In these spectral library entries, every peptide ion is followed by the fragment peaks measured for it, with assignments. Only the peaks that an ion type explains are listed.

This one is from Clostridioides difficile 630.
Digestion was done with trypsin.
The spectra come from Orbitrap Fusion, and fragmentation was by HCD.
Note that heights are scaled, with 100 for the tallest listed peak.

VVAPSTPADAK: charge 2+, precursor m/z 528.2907
169.097 | 9 internal AP; 171.149 | 97 a2; 185.092 | 10 internal PS; 199.144 | 100 b2; 200.139 | 42 y2-H2O
218.150 | 31 y2; 251.137 | 5 y5 2+; 268.129 | 11 internal PST-H2O; 270.181 | 14 b3; 284.124 | 13 internal PAD
286.139 | 5 internal PST; 292.655 | 9 y6-H2O 2+; 333.176 | 8 y3; 355.161 | 11 internal PADA; 357.177 | 5 internal APST
393.703 | 51 y8 2+; 483.259 | 6 y5-H2O; 501.267 | 78 y5; 569.256 | 15 internal PSTPAD; 584.304 | 5 y6-H2O
602.315 | 22 y6; 671.339 | 6 y7-H2O; 689.347 | 44 y7; 768.388 | 5 y8-H2O; 786.399 | 74 y8
857.437 | 49 y9
Confidence: 0.99

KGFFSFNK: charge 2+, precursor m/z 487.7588
147.113 | 58 y1; 169.097 | 26 b2-NH3; 177.102 | 15 internal GF-CO; 186.123 | 16 b2; 205.097 | 20 internal GF
207.113 | 18 internal FS-CO; 235.107 | 37 internal FS; 244.129 | 44 y2-NH3; 261.155 | 86 y2; 267.149 | 13 internal FF-CO
295.145 | 18 internal FF; 315.180 | 16 b3-H2O; 316.165 | 23 b3-NH3; 333.190 | 26 b3; 352.166 | 23 internal GFF
391.199 | 15 y3-NH3; 408.223 | 33 y3; 439.195 | 20 internal GFFS; 452.265 | 16 a4; 479.244 | 16 p-NH3 2+
480.257 | 25 b4; 495.256 | 51 y4; 539.296 | 13 a5; 549.285 | 22 b5-H2O; 567.294 | 32 b5
642.324 | 43 y5; 686.370 | 14 a6; 714.365 | 21 b6; 789.397 | 24 y6; 828.404 | 14 b7
829.393 | 33 y7-NH3; 846.415 | 100 y7
Confidence: 0.99

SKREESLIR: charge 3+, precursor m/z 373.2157
157.109 | 8 y1-H2O; 158.092 | 18 y1-NH3; 173.128 | 15 internal SL-CO; 175.119 | 100 y1; 201.124 | 9 internal SL
271.176 | 31 y2-NH3; 288.203 | 82 y2; 401.288 | 43 y3; 415.194 | 9 internal REE; 443.243 | 14 y7-NH3 2+
451.758 | 41 y7 2+; 488.320 | 53 y4; 507.296 | 11 y8-NH3 2+; 515.801 | 31 y8 2+; 599.355 | 8 y5-H2O
617.365 | 14 y5; 630.329 | 10 b5; 728.403 | 12 y6-H2O; 746.406 | 17 y6
Confidence: 0.99

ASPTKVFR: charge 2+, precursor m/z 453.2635
159.076 | 15 b2; 167.081 | 7 internal SP-H2O; 171.112 | 16 internal PT-CO; 175.119 | 26 y1; 185.092 | 6 internal SP
199.107 | 18 internal PT; 230.149 | 12 internal TK; 275.178 | 7 y4 2+; 322.188 | 12 y2; 325.702 | 13 y5 2+
327.201 | 8 internal PTK; 374.229 | 66 y6 2+; 417.744 | 18 y7 2+; 421.256 | 52 y3; 549.353 | 63 y4
633.377 | 7 y5-NH3; 650.400 | 100 y5; 729.443 | 7 y6-H2O; 747.452 | 61 y6
Confidence: 0.99

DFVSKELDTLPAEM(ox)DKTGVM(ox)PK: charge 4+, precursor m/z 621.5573
169.097 | 12 internal PA; 216.134 | 12 internal SK; 226.155 | 9 y2-H2O; 235.108 | 81 a2; 244.166 | 34 y2
263.103 | 33 b2; 298.140 | 10 internal PAE; 362.171 | 7 b3; 391.202 | 8 y3; 445.882 | 19 y12 3+
547.294 | 9 y5; 552.276 | 7 y10-CH4SO 2+; 560.202 | 9 internal PAEM(ox)D; 584.275 | 7 y10 2+; 587.792 | 13 y11-CH4SO 2+
619.793 | 14 y11 2+; 636.320 | 77 y12-CH4SO 2+; 648.340 | 14 y6; 659.311 | 7 y12-H2O 2+; 668.319 | 100 y12 2+
706.339 | 9 b6; 776.437 | 8 y7; 819.427 | 9 b7; 934.453 | 13 b8; 945.439 | 6 y17-NH3 2+
974.496 | 7 y9-CH4SO; 1017.490 | 16 b9-H2O; 1035.501 | 14 b9; 1335.625 | 6 y12
Confidence: 0.99